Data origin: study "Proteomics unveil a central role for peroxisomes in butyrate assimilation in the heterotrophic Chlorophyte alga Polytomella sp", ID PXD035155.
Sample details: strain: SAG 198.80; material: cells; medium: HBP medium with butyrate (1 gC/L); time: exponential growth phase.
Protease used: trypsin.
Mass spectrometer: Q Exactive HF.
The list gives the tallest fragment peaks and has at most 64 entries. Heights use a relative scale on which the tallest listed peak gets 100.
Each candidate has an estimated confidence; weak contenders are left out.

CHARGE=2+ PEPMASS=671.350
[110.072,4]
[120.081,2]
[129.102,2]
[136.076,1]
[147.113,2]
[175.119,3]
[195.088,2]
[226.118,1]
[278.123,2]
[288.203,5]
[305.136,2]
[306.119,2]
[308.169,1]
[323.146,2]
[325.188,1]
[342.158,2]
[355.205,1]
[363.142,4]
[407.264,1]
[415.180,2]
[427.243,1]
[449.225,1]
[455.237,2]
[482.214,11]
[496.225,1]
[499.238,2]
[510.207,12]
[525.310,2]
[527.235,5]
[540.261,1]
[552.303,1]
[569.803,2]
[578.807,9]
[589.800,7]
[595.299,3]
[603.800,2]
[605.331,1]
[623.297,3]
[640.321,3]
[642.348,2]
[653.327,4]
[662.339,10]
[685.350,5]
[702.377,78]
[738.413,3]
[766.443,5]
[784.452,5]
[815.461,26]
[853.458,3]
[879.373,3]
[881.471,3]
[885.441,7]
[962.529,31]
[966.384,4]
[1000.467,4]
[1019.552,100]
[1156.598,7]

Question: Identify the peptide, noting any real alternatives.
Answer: QGHGFIPTSELR
ID confidence: 0.99

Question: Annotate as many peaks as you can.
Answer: 110.072 [Imm-H]; 120.081 [Imm-F]; 175.119 [y1]; 195.088 [internal GH]; 288.203 [y2]; 305.136 [b3-H2O]; 306.119 [b3-NH3]; 323.146 [b3]; 342.158 [internal HGF]; 363.142 [b4-NH3]; 415.180 [internal PTSE]; 455.237 [internal HGFI]; 499.238 [a5]; 510.207 [b5-NH3]; 527.235 [b5]; 569.803 [y10-H2O^2]; 578.807 [y10^2]; 623.297 [b6-NH3]; 640.321 [b6]; 662.339 [parent-H2O^2]; 685.350 [y6-NH3]; 702.377 [y6]; 815.461 [y7]; 962.529 [y8]; 1019.552 [y9]